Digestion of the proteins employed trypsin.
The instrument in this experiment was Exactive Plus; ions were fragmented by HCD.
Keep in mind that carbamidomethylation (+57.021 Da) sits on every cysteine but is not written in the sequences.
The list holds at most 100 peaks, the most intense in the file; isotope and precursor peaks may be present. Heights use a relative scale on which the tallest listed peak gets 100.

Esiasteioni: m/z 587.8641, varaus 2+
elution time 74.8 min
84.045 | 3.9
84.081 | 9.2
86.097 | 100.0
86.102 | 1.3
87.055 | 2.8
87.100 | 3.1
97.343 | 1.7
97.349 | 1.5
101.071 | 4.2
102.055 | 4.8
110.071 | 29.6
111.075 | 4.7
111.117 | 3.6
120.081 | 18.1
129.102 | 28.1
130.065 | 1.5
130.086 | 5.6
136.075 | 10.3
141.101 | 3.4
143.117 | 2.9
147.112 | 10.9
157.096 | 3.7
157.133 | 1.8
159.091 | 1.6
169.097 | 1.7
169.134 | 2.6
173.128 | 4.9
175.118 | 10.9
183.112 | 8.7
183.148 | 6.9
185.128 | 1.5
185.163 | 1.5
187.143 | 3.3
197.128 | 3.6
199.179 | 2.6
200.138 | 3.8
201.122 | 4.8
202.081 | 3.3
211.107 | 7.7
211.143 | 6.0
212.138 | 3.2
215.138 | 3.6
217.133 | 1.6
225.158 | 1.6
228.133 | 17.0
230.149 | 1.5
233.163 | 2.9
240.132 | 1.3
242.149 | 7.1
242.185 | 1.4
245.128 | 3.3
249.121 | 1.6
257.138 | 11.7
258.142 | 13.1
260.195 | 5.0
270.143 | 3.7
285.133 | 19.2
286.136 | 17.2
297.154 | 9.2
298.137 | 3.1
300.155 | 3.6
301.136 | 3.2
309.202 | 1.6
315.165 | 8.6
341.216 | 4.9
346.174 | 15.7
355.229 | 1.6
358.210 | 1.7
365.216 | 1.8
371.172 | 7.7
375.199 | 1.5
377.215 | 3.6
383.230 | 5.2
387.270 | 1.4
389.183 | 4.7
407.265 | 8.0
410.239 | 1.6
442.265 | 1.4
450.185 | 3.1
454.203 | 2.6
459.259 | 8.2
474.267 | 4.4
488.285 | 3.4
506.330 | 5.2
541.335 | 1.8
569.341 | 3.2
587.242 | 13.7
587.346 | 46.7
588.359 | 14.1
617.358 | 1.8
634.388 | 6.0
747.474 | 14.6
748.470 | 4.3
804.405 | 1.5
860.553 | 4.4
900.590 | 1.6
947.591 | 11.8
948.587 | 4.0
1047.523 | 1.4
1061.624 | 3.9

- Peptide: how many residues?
  Peptide length = 10 residues.

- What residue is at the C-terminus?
  Lysine, written K.

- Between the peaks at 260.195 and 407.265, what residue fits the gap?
  Between the peaks lies a gap of 147.070, matching phenylalanine (F), for which the residue mass is 147.068.

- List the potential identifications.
  1. INSILQVFIK [99%]

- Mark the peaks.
  84.045: immonium Q-NH3; 84.081: immonium K-NH3; 86.097: immonium L/I; 87.055: immonium N; 87.100: immonium L/I isotope; 101.071: immonium Q; 120.081: immonium F; 129.102: y_1-H2O; 130.086: y_1-NH3; 147.112: y_1; 173.128: internal SI-CO; 183.112: internal SI-H2O; 200.138: a_2; 201.122: internal SI; 202.081: internal NS; 211.107: b_2-NH3; 228.133: b_2; 242.149: internal LQ; 242.185: y_2-H2O; 260.195: y_2; 297.154: b_3-H2O; 298.137: b_3-NH3; 315.165: b_3; 341.216: internal LQV; 355.229: internal ILQ; 375.199: internal QVF; 407.265: y_3; 410.239: b_4-H2O; 442.265: internal SILQ; 488.285: internal LQVF; 506.330: y_4; 541.335: b_5; 617.358: y_5-NH3; 634.388: y_5; 747.474: y_6; 748.470: y_6 isotope; 860.553: y_7; 947.591: y_8; 948.587: y_8 isotope; 1061.624: y_9

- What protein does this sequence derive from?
  Nitrite and sulphite reductase 4Fe-4S region (Moth_1969, Q2RH22), residues 252 to 261 (other genes whose proteins hold it: 2).

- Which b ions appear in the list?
  b2, b3 and b5.